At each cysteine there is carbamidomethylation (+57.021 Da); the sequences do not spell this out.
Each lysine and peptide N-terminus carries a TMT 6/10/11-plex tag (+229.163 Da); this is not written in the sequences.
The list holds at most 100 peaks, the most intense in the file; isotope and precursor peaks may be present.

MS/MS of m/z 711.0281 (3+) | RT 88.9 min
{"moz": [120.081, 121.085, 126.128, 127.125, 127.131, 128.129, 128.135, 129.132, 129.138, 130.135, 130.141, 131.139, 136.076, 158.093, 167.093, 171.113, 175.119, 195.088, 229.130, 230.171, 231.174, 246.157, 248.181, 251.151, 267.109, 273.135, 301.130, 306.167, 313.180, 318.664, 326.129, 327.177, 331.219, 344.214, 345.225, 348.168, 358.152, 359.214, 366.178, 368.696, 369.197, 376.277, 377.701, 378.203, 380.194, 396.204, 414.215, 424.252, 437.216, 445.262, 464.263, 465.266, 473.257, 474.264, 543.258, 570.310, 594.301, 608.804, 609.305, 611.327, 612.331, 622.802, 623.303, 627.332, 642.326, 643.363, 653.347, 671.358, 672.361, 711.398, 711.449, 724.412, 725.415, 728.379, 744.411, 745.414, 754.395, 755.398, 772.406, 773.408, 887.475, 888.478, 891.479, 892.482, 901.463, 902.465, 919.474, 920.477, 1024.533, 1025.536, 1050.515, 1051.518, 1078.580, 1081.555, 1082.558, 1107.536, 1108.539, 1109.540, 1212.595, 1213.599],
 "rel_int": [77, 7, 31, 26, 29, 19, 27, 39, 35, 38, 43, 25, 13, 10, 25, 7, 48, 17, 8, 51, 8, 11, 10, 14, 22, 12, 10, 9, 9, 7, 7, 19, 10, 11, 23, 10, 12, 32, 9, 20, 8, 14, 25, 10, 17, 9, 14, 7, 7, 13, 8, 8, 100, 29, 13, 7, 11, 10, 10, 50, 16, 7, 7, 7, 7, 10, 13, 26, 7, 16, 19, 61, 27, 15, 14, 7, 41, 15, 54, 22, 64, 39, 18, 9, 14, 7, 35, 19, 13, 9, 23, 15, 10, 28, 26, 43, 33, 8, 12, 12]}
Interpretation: ENPTTFMGHYLHEVAR [firm]
Modifications: only the fixed ones
Elemental formula: C92[13C]4H144N25[15N]O27S
Calculated mass: 2130.0519 Da
Matched intensity: 87%
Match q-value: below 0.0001
Organism: Mus musculus
Residues whose order the peaks leave open: H12-E13
Annotation:
120.081: imm F
121.085: imm F M+1
126.128: reporter
127.125: reporter
127.131: reporter
128.129: reporter
128.135: reporter
129.132: reporter
129.138: reporter
130.135: reporter
130.141: reporter
131.139: reporter
136.076: imm Y
158.093: y1-NH3
167.093: internal GH-CO
171.113: internal VA
175.119: y1
195.088: internal GH
229.130: y2-NH3
230.171: cleaved tag
231.174: cleaved tag M+1
246.157: y2
251.151: internal LH
267.109: internal HE
273.135: internal HY-CO
301.130: internal HY
306.167: y5(2+)
326.129: internal MGH
331.219: a1
345.225: y3
348.168: internal HEV-H2O
358.152: internal GHY
359.214: b1
366.178: internal HEV
380.194: internal LHE
414.215: internal HYL
437.216: internal HEVA
445.262: a2
473.257: b2
474.264: b2 M+1
543.258: internal YLHE
570.310: b3
594.301: y5-NH3
611.327: y5
612.331: y5 M+1
622.802: b9(2+)
623.303: b9(2+) M+1
643.363: a4
653.347: b4-H2O
671.358: b4
672.361: b4 M+1
724.412: y6
725.415: y6 M+1
744.411: a5
745.414: a5 M+1
754.395: b5-H2O
755.398: b5-H2O M+1
772.406: b5
773.408: b5 M+1
887.475: y7
888.478: y7 M+1
891.479: a6
892.482: a6 M+1
901.463: b6-H2O
902.465: b6-H2O M+1
919.474: b6
920.477: b6 M+1
1024.533: y8
1025.536: y8 M+1
1050.515: b7
1051.518: b7 M+1
1081.555: y9
1082.558: y9 M+1
1107.536: b8
1108.539: b8 M+1
1109.540: b8 M+2
1212.595: y10
1213.599: y10 M+1

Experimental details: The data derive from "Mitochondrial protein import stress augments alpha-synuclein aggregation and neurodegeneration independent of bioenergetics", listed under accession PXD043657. The sample under study is from Mus musculus. Sample conditions: material: spinal cord, Triton X-100 insoluble fraction; extract: 0.5% Triton X-100 insoluble fraction. Cleavage enzyme: trypsin. For these measurements the instrument was Orbitrap Fusion Lumos.